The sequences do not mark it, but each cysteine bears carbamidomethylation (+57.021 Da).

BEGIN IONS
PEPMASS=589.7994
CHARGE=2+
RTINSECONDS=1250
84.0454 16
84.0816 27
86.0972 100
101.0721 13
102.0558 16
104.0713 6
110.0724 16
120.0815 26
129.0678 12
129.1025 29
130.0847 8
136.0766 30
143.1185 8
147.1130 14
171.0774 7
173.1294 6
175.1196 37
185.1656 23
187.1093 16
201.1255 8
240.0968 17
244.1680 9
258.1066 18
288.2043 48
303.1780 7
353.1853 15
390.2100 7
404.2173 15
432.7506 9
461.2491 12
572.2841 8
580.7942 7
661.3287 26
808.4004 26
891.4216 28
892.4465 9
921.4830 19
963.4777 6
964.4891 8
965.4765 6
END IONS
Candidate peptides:
- EQLFAEASGAR	99%
PTMs: none
Elemental formula: C50H79N15O18
Monoisotopic mass: 1177.5728 Da
Mass error: +9.7 ppm
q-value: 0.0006
Source protein: von Willebrand factor A domain-containing protein 1 (VWA1, Q6PCB0)
Residues: 122-132
Organism: Homo sapiens
Neutral mass: 1177.584 Da
Residues whose order the peaks leave open: E1-Q2, A5-E6, G9-A10
Interpreted peaks: imm E-H2O (84.0454); imm L/I (86.0972); imm Q (101.0721); a1 (102.0558); imm F (120.0815); int. GA (129.0678); y1 (175.1196); b2-H2O (240.0968); b2 (258.1066); y3 (303.1780); b3-H2O (353.1853); y4 (390.2100); y5 (461.2491); y6-H2O (572.2841); precursor-H2O^2 (580.7942); y7 (661.3287); y8 (808.4004); y9 (921.4830)

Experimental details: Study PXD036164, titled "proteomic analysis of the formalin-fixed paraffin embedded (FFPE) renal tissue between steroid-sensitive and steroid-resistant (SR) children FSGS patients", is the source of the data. The biological material was derived from Homo sapiens. Sample details: material: kidney biopsy, formalin-fixed paraffin-embedded; clinical group: focal segmental glomerulosclerosis (children). Digestion was done with trypsin. The instrument in this experiment was Q Exactive HF; ions were fragmented by HCD.